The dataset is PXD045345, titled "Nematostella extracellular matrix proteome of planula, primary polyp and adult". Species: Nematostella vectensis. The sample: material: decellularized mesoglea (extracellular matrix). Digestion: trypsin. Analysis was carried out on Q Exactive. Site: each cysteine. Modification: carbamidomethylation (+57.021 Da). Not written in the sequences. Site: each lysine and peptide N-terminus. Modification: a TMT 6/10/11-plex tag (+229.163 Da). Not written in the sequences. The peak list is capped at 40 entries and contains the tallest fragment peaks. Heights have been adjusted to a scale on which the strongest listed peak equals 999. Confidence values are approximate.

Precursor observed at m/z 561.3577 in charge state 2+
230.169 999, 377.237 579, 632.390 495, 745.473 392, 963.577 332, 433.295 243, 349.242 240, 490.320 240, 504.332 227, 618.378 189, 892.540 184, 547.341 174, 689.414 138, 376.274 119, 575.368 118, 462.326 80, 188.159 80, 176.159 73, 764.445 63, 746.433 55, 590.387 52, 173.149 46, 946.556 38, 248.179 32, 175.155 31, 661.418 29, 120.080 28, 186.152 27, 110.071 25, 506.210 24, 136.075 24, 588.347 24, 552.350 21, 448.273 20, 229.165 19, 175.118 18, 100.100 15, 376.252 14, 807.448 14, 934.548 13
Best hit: FLGAAGK 0.99
Theoretical neutral mass: 1120.7010 Da | Error: -0.2 ppm | Bond coverage: 6 of 6 | Source protein: UMOD/GP2/OIT3-like D8C domain-containing protein (NEMVEDRAFT_v1g239786, A7RPI5) | Protein positions: 606-612 | Measured neutral mass: 1120.701 Da | Order not fixed by the main ion series: none
Fragment annotation:
F immonium	120.080
intact tag	230.169
a1	349.242
y1	376.274
b1	377.237
y2	433.295
a2	462.326
b2	490.320
y3	504.332
b3	547.341
prec-H2O 2+	552.350
y4	575.368
a4	590.387
b4	618.378
y5	632.390
a5	661.418
b5	689.414
y6	745.473
b6	746.433